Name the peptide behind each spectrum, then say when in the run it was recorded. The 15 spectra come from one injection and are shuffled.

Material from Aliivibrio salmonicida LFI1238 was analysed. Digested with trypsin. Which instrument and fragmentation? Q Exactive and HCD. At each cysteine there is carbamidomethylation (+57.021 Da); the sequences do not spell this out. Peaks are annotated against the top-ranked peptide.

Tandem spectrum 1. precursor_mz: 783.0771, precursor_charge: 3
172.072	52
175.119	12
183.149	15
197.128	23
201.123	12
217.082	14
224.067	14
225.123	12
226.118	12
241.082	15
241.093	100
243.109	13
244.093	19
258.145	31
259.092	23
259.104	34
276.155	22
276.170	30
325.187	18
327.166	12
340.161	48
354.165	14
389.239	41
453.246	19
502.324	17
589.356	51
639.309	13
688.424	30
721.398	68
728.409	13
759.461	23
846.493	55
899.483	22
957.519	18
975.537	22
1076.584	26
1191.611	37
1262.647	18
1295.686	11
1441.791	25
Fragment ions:
ion	m/z
b(3)-H2O	241.093
y(8)	846.493
b(2)	172.072
y(5)	589.356
b(4)-H2O	340.161
y(3)	389.239
y(11)	1191.611
b(3)	259.104
y(2)-H2O	258.145
FK internal	276.170
y(6)	688.424
y(10)	1076.584
y(7)	759.461
y(2)	276.155
y(9)	975.537
PLNQ internal	453.246
PLN internal	325.187
b(9)	957.519
y(12)	1262.647
y(4)	502.324
DT internal	217.082
PLNQAD internal	639.309
NQ internal	243.109
SI internal	201.123
Best candidate: NGSVFKPLNQADTESAVSILEK
Estimated probability: 0.99
RT (min): 38.5

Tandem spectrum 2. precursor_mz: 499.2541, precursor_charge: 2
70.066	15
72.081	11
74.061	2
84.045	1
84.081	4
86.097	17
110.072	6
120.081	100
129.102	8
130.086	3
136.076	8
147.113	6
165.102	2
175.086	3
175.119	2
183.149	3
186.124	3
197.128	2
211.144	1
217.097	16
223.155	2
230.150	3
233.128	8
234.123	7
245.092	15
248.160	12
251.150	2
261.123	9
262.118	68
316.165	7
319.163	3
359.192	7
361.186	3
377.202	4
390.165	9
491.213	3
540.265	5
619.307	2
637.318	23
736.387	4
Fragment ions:
ion	m/z
Imm-F	120.081
b(2)	262.118
y(5)	637.318
Imm-P	70.066
b(2)-NH3	245.092
y(2)	248.160
Imm-V	72.081
PYE internal	390.165
PY internal	261.123
y(1)-H2O	129.102
PY-CO internal	233.128
Imm-Y	136.076
a(2)	234.123
y(3)-H2O	359.192
y(1)	147.113
y(4)	540.265
Imm-K-NH3	84.081
y(6)	736.387
y(3)	377.202
y(1)-NH3	130.086
PYET internal	491.213
y(5)(2+)	319.163
b(3)	361.186
y(2)-H2O	230.150
Imm-T	74.061
y(5)-H2O	619.307
VP internal	197.128
Imm-E-H2O	84.045
Best candidate: FNVPYETK
Estimated probability: 0.99
RT (min): 23.4

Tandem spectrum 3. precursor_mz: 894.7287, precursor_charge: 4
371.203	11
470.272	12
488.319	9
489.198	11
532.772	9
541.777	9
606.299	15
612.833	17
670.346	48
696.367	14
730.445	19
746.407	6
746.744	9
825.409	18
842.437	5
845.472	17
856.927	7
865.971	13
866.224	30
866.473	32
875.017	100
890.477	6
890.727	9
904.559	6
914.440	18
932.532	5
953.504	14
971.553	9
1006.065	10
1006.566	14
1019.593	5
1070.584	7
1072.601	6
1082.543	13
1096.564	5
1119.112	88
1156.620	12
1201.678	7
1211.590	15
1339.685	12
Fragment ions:
ion	m/z
y(15)(2+)	875.017
y(19)(2+)	1119.112
b(11)(2+)	670.346
y(29)(4+) iso2	866.473
y(29)(4+) iso1	866.224
y(6)	730.445
b(15)(2+)	914.440
b(7)	825.409
y(7)	845.472
b(10)(2+)	606.299
b(10)	1211.590
y(17)(2+) iso1	1006.566
b(8)	953.504
b(6)	696.367
y(29)(4+)	865.971
b(9)	1082.543
y(10)	1156.620
b(11)	1339.685
b(4)	470.272
PEFD internal	489.198
b(3)	371.203
y(17)(2+)	1006.065
y(4)	488.319
y(19)(3+) iso1	746.744
b(9)-H2O(2+)	532.772
b(9)(2+)	541.777
prec-NH3(4+) iso1	890.727
b(14)(2+)	856.927
y(18)(2+)	1070.584
prec-NH3(4+)	890.477
y(19)(3+)	746.407
y(16)(2+)	932.532
Best candidate: DVRVPEEKEEKPEFDPILLRPVDDLELTVR
Estimated probability: 0.99
RT (min): 44.0

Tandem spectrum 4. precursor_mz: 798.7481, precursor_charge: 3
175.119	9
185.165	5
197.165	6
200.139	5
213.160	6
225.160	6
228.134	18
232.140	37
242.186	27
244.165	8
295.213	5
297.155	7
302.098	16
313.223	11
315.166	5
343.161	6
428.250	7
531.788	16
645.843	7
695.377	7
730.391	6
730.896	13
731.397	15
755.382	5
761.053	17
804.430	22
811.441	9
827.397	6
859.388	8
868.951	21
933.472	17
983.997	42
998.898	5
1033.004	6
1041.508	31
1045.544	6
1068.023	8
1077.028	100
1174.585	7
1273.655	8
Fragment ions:
ion	m/z
y(19)(2+)	1077.028
y(17)(2+)	983.997
y(2)	232.140
y(18)(2+)	1041.508
b(2)	242.186
y(14)(2+)	804.430
y(15)(2+)	868.951
y(20)(3+)	761.053
y(16)(2+)	933.472
y(9)(2+)	531.788
y(13)(2+) iso1	731.397
y(13)(2+)	730.896
b(3)	313.223
y(7)-NH3	811.441
y(1)	175.119
y(19)-H2O(2+)	1068.023
y(11)-NH3	1273.655
y(10)-NH3	1174.585
y(11)(2+)	645.843
y(12)(2+)	695.377
b(4)	428.250
b(2)-NH3	225.160
y(9)-NH3	1045.544
y(18)-NH3(2+)	1033.004
KAD internal	315.166
KA internal	200.139
b(3)-H2O	295.213
Best candidate: LKADTEEFAVVESFPTRIEGR
Estimated probability: 0.99
RT (min): 37.7

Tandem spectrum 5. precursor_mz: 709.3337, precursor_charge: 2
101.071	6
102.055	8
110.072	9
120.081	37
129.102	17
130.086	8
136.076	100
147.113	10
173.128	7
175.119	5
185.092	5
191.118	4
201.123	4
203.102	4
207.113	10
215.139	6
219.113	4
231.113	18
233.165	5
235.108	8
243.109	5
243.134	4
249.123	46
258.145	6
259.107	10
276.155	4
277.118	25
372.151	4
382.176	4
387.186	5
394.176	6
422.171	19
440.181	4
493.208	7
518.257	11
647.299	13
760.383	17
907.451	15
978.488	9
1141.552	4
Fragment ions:
ion	m/z
Imm-Y	136.076
a(2)	249.123
Imm-F	120.081
b(2)	277.118
b(3)-H2O	422.171
y(1)-H2O	129.102
y(6)	760.383
y(7)	907.451
y(5)	647.299
y(4)	518.257
y(1)	147.113
YA-CO internal	207.113
b(2)-H2O	259.107
y(8)	978.488
YA internal	235.108
y(1)-NH3	130.086
a(1)	102.055
b(4)-H2O	493.208
LE-CO internal	215.139
Imm-Q	101.071
y(2)-H2O	258.145
NQ internal	243.109
y(3)-NH3	387.186
AF internal	219.113
b(3)	440.181
AF-CO internal	191.118
LE internal	243.134
FYA internal	382.176
y(9)	1141.552
y(2)	276.155
ENQ internal	372.151
Best candidate: EFYAFLENQEK
Estimated probability: 0.99
RT (min): 37.9

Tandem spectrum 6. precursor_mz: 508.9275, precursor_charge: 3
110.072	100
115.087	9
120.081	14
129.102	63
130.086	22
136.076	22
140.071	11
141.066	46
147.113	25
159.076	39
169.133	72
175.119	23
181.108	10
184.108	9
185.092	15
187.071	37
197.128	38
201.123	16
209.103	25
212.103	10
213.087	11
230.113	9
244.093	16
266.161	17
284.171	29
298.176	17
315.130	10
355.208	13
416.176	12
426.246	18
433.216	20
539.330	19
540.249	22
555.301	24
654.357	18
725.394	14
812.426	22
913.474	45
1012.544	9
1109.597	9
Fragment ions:
ion	m/z
Imm-H	110.072
PV-CO internal	169.133
y(1)-H2O	129.102
y(9)	913.474
a(2)	159.076
PV internal	197.128
b(2)	187.071
y(2)	284.171
y(1)	147.113
AH internal	209.103
y(11)(2+)	555.301
y(1)-NH3	130.086
y(8)	812.426
y(5)	539.330
y(6)	654.357
y(4)	426.246
TPV internal	298.176
y(2)-H2O	266.161
DQ internal	244.093
VT internal	201.123
y(7)	725.394
y(3)	355.208
b(4)	416.176
AH-CO internal	181.108
QT-H2O internal	212.103
b(3)	315.130
y(10)	1012.544
y(11)	1109.597
QT internal	230.113
Best candidate: ADQTPVTSADLAAHK
Estimated probability: 0.99
RT (min): 16.7

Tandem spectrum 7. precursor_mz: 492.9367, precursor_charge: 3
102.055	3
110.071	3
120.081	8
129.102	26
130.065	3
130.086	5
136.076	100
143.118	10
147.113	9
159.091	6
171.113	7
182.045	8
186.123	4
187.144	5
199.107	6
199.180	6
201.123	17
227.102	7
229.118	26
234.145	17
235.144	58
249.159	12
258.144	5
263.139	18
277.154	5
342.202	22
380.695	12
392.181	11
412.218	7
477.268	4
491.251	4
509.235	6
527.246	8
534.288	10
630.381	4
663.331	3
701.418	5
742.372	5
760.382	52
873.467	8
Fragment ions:
ion	m/z
Imm-Y	136.076
a(2)	235.144
y(7)	760.382
y(1)-H2O	129.102
LD internal	229.118
LDI internal	342.202
b(2)	263.139
y(2)	234.145
LD-CO internal	201.123
y(7)(2+)	380.695
YL-CO internal	249.159
YLD internal	392.181
y(5)	534.288
y(1)	147.113
y(8)	873.467
PEGKD internal	527.246
PE internal	227.102
PEGK internal	412.218
PE-CO internal	199.107
y(1)-NH3	130.086
YL internal	277.154
y(7)-H2O	742.372
GK internal	186.123
y(4)	477.268
b(4)	491.251
Imm-E	102.055
y(6)	663.331
Best candidate: VYLDILPEGKDSK
Estimated probability: 0.99
RT (min): 30.2

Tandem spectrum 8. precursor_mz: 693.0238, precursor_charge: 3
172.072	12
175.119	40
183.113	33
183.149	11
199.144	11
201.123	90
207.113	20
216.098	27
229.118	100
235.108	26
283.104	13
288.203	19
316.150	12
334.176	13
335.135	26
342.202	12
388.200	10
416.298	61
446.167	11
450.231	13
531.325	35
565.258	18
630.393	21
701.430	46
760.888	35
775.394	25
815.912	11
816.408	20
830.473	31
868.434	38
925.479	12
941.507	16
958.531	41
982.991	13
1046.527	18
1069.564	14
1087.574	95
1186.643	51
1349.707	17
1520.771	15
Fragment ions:
ion	m/z
b(2)	229.118
y(9)	1087.574
a(2)	201.123
y(3)	416.298
y(10)	1186.643
y(6)	701.430
y(8)	958.531
y(1)	175.119
y(15)(2+)	868.434
y(4)	531.325
y(13)(2+)	760.888
y(7)	830.473
SQ internal	216.098
GNY internal	335.135
y(5)	630.393
y(14)-NH3(2+)	816.408
y(2)	288.203
y(11)	1349.707
y(8)-NH3	941.507
y(13)	1520.771
y(9)-H2O	1069.564
DIS internal	316.150
b(3)	342.202
GN internal	172.072
y(14)-H2O(2+)	815.912
Best candidate: IDISQGNYVEQEAVDKLR
Estimated probability: 0.99
RT (min): 35.5

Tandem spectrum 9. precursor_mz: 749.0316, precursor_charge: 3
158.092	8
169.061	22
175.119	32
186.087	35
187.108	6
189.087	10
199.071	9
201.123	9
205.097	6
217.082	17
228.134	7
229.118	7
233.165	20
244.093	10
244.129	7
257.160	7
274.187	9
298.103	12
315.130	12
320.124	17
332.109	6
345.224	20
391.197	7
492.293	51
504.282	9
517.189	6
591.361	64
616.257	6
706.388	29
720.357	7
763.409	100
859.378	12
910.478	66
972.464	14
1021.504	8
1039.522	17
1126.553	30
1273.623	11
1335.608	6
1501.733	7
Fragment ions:
ion	m/z
y(7)	763.409
y(8)	910.478
y(5)	591.361
y(4)	492.293
b(2)	186.087
y(1)	175.119
y(10)	1126.553
y(6)	706.388
b(2)-NH3	169.061
y(3)	345.224
ES internal	217.082
y(9)	1039.522
FGD internal	320.124
b(9)	972.464
b(3)	315.130
b(3)-NH3	298.103
b(8)	859.378
y(11)	1273.623
NE internal	244.093
ES-CO internal	189.087
KDLF internal	504.282
DL-CO internal	201.123
y(2)	274.187
ES-H2O internal	199.071
a(2)	158.092
y(9)-H2O	1021.504
y(13)	1501.733
DL internal	229.118
KD internal	244.129
y(2)-NH3	257.160
b(6)	616.257
ESD internal	332.109
b(5)	517.189
b(12)	1335.608
FG internal	205.097
Best candidate: ANESDVKDLFSEFGDVFAVR
Estimated probability: 0.99
RT (min): 60.2

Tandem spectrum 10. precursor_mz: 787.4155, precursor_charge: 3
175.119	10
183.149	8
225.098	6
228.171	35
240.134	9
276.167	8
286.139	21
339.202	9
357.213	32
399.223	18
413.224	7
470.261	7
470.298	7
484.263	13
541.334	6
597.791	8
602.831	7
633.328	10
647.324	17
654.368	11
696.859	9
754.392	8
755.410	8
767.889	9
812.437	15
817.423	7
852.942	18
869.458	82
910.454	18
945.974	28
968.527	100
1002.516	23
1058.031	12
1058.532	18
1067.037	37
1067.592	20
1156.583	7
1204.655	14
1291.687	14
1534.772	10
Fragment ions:
ion	m/z
y(10)	968.527
y(9)	869.458
y(21)(2+)	1067.037
b(2)	228.171
b(3)	357.213
y(19)(2+)	945.974
y(20)(2+)	1002.516
DAV internal	286.139
y(11)	1067.592
y(21)-NH3(2+)	1058.532
y(17)(2+)	852.942
y(18)(2+)	910.454
b(12)(2+)	647.324
y(8)	812.437
y(12)	1204.655
y(13)	1291.687
y(4)	484.263
y(21)-H2O(2+)	1058.031
y(6)	654.368
y(15)	1534.772
y(1)	175.119
b(3)-H2O	339.202
b(13)(2+)	696.859
y(15)(2+)	767.889
y(22)(3+)	754.392
y(7)	755.410
y(2)	276.167
b(4)	470.298
y(3)	413.224
y(16)(2+)	817.423
b(11)	1156.583
y(12)(2+)	602.831
SH internal	225.098
b(5)	541.334
Best candidate: VKELADAVNESHVVGGTGIAHTR
Estimated probability: 0.99
RT (min): 20.3

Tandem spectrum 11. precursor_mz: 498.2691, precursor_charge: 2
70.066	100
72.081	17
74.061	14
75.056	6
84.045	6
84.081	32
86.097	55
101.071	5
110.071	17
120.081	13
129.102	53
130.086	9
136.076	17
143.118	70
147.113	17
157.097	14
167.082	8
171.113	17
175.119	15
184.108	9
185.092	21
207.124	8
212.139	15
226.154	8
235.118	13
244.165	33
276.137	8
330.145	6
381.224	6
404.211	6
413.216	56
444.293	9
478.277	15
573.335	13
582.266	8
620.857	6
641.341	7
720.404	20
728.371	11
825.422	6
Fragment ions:
ion	m/z
Imm-P	70.066
a(2)	143.118
y(7)(2+)	413.216
Imm-L/I	86.097
y(1)-H2O	129.102
y(2)	244.165
Imm-K-NH3	84.081
PS internal	185.092
y(1)	147.113
Imm-Y	136.076
b(2)	171.113
Imm-H	110.071
y(4)	478.277
PS-CO internal	157.097
PH internal	235.118
y(6)	728.371
y(1)-NH3	130.086
PH-CO internal	207.124
PSYPH internal	582.266
y(2)-H2O	226.154
PS-H2O internal	167.082
y(5)	641.341
y(7)	825.422
y(7)-H2O(2+)	404.211
y(3)	381.224
Best candidate: GIPSYPHPK
Estimated probability: 0.99
RT (min): 15.8

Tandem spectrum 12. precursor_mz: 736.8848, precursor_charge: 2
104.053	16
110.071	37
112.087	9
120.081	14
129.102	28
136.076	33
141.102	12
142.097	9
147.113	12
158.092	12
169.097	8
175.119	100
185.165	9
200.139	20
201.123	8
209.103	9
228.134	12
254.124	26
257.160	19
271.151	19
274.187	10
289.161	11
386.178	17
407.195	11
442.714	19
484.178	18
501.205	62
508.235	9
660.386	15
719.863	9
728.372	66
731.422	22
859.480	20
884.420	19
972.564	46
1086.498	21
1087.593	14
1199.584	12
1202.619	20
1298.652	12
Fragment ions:
ion	m/z
y(1)	175.119
prec-NH3(2+)	728.372
b(4)	501.205
y(9)	972.564
b(2)-NH3	254.124
y(7)	731.422
b(10)	1086.498
y(8)	859.480
y(11)	1202.619
b(8)(2+)	442.714
b(8)	884.420
b(2)	271.151
y(2)-NH3	257.160
b(4)-NH3	484.178
b(3)	386.178
Imm-M	104.053
y(6)	660.386
y(10)	1087.593
y(1)-NH3	158.092
b(12)	1298.652
b(11)	1199.584
b(7)(2+)	407.195
y(2)	274.187
Imm-R-NH3	112.087
b(9)(2+)	508.235
Best candidate: NRDDLQAAMAIVR
Estimated probability: 0.99
RT (min): 30.4

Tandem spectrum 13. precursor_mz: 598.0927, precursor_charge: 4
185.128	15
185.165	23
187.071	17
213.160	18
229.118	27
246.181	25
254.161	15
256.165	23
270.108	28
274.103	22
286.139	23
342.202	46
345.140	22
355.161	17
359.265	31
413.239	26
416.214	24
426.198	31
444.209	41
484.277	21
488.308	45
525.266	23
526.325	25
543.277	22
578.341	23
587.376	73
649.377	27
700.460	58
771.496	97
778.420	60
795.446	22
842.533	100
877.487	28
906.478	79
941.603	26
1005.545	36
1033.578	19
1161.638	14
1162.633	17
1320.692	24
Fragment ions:
ion	m/z
y(8)	842.533
y(7)	771.496
y(5)	587.376
b(8)-H2O	778.420
y(6)	700.460
LVE internal	342.202
y(4)	488.308
b(5)	444.209
b(5)-H2O	426.198
y(3)	359.265
b(3)-H2O	270.108
PRPLNA internal	649.377
VE internal	229.118
ALVE internal	413.239
y(9)	941.603
y(10)-H2O(2+)	526.325
y(2)	246.181
b(13)	1320.692
a(5)	416.214
PRPLN internal	578.341
b(6)-H2O	525.266
GVV internal	256.165
LV-CO internal	185.165
EGV internal	286.139
b(4)	345.140
b(6)	543.277
SEG internal	274.103
LV internal	213.160
EG internal	187.071
AL internal	185.128
PR internal	254.161
Best candidate: ASEGVVPRPLNAEQVAALVELVK
Estimated probability: 0.99
RT (min): 53.3

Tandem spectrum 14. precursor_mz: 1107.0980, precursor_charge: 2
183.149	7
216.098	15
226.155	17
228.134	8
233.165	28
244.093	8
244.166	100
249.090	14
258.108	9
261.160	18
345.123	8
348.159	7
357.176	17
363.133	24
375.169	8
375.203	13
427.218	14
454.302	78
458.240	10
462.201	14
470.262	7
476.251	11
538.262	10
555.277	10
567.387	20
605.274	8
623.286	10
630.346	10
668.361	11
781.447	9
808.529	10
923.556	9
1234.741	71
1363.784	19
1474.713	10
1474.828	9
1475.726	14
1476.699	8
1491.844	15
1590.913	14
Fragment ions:
ion	m/z
y(2)	244.166
y(4)	454.302
y(11)	1234.741
a(2)	233.165
NTM[Oxidation] internal	363.133
y(5)	567.387
y(12)	1363.784
b(2)	261.160
y(2)-H2O	226.155
VQE internal	357.176
NT internal	216.098
y(13)	1491.844
TM[Oxidation] internal	249.090
NTM[Oxidation]V internal	462.201
PTID internal	427.218
y(14)	1590.913
b(3)	375.203
b(4)	476.251
PTIDQL internal	668.361
b(4)-H2O	458.240
y(7)	808.529
b(5)	623.286
PTIDQ internal	555.277
y(8)	923.556
QE internal	258.108
y(13)-NH3	1474.828
b(5)-H2O	605.274
NTM[Oxidation]-H2O internal	345.123
DQ internal	244.093
M[Oxidation]VQ internal	375.169
IN internal	228.134
TM[Oxidation]V internal	348.159
IDQL internal	470.262
Best candidate: FINTM[Oxidation]VQEPTIDQLLPLPK
Estimated probability: 0.99
RT (min): 56.3

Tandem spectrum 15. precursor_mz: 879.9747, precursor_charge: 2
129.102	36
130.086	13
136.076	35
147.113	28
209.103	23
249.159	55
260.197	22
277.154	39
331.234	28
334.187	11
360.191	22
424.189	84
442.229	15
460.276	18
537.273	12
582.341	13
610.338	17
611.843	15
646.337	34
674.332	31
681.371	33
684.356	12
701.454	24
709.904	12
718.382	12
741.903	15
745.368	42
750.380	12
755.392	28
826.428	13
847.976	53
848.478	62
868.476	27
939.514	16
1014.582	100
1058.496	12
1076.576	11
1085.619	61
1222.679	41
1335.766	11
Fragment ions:
ion	m/z
y(9)	1014.582
b(3)	424.189
prec-CH4SO(2+) iso1	848.478
y(10)	1085.619
a(2)	249.159
prec-CH4SO(2+)	847.976
b(6)	745.368
y(11)	1222.679
b(2)	277.154
y(1)-H2O	129.102
Imm-Y	136.076
a(5)	646.337
b(6)-CH4SO	681.371
b(5)	674.332
y(1)	147.113
y(3)	331.234
y(6)	701.454
HA internal	209.103
b(3)-CH4SO	360.191
y(2)	260.197
y(4)	460.276
b(5)-CH4SO	610.338
y(11)(2+)	611.843
y(13)(2+)	741.903
PTDK internal	442.229
y(1)-NH3	130.086
b(9)	1058.496
b(4)	537.273
b(13)(2+)	750.380
y(13)-CH4SO(2+)	709.904
PTDKLE internal	684.356
y(12)	1335.766
Best candidate: YIM[Oxidation]LHAPTDKLEAIK
Estimated probability: 0.99
RT (min): 25.8